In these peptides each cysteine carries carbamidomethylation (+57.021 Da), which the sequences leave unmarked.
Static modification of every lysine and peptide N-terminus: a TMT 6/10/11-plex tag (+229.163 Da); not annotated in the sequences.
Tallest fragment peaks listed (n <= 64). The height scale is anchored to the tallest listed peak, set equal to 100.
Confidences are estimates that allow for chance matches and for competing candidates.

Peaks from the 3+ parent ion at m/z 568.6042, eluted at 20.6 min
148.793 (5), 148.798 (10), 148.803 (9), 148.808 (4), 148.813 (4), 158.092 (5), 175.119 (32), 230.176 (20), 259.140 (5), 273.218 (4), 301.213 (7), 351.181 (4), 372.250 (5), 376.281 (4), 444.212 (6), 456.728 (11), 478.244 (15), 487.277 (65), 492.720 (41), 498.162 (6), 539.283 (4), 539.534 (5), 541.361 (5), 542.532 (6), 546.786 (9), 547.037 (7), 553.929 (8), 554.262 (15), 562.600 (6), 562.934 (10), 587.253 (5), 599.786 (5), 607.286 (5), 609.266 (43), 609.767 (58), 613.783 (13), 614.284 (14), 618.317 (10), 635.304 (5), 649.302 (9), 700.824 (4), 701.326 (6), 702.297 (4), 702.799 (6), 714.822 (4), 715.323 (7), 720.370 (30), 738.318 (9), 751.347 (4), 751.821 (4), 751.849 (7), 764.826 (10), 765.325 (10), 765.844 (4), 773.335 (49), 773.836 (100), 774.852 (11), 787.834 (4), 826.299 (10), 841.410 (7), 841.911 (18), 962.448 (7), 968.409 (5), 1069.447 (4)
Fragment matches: 175.119: y1, 478.244: y4, 607.286: y5, 720.370: y6, 609.266: y11++, 702.297: y13++, 618.317: b4, 158.092: y1-NH3, 259.140: y2-NH3, 968.409: y9-NH3, 562.600: parent-H2O+++, 562.934: parent-H2O+++ M+1, 609.767: y11++ M+1, 702.799: y13++ M+1
Best candidate: AADMTGADIEAMTR with a sodium ion in place of a proton (+21.982 Da) (unlocalised) (90%)
Source protein: Large ribosomal subunit protein uL11 (rplK, P0A7J9)
Protein positions: 114-127
Precursor neutral mass: 1702.791 Da

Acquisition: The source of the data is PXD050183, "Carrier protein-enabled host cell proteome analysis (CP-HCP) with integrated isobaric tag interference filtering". The sample was prepared from Escherichia coli. Experimental condition: strain: DH5-alpha; material: cell lysate digest; medium: LB broth. Protease used: trypsin. Instrument: Orbitrap Fusion; fragmentation: HCD.